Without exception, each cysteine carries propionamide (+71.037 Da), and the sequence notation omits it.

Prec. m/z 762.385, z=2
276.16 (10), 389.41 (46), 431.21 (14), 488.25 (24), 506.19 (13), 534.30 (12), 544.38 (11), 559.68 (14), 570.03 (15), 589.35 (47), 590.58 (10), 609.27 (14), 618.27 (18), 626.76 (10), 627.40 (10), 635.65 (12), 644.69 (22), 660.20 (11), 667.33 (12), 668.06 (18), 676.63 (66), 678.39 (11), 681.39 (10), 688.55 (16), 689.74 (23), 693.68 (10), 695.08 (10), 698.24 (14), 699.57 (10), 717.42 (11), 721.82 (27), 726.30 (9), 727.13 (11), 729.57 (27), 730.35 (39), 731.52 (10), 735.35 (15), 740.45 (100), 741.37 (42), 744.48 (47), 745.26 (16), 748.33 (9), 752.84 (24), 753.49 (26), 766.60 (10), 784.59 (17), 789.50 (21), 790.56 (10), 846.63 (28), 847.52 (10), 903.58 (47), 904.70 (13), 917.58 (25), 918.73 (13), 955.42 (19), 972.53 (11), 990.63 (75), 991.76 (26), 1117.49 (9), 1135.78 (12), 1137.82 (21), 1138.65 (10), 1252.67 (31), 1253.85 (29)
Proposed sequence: TAVDM(+15.99)SGGTVTVLEK
Reliability: firm
Elemental formula: C63H110N16O25S
Matched intensity: 49%
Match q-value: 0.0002
Protein's organism: Homo sapiens
Neutral mass: 1522.755 Da
Order not fixed by the main ion series: T1-A2, E14-K15
Fragment ions: y10 (990.63), y13^2+ (676.63), y5 (589.35), y9 (903.58), y3 (389.41), y12 (1252.67), y12 M+1 (1253.85), y8 (846.63), precursor-H2O^2+ (753.49), y10 M+1 (991.76), b10-H2O (917.58), y4 (488.25), y11 (1137.82), y7 (789.50), y6 (688.55), b8 (735.35), y9 M+1 (904.70), b10-H2O M+1 (918.73), b12 (1135.78), b5 (534.30), b8-H2O (717.42), b7 (678.39), y7 M+1 (790.56), y11 M+1 (1138.65), y8 M+1 (847.52), y2 (276.16), b12-H2O (1117.49)

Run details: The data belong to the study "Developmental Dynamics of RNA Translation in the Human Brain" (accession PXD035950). Material from Homo sapiens was analysed. Conditions of this sample: material: neurons. The protease used was trypsin. How were the spectra acquired? On LTQ Orbitrap Velos, using CID. Fragment tolerance: 0.5 m/z.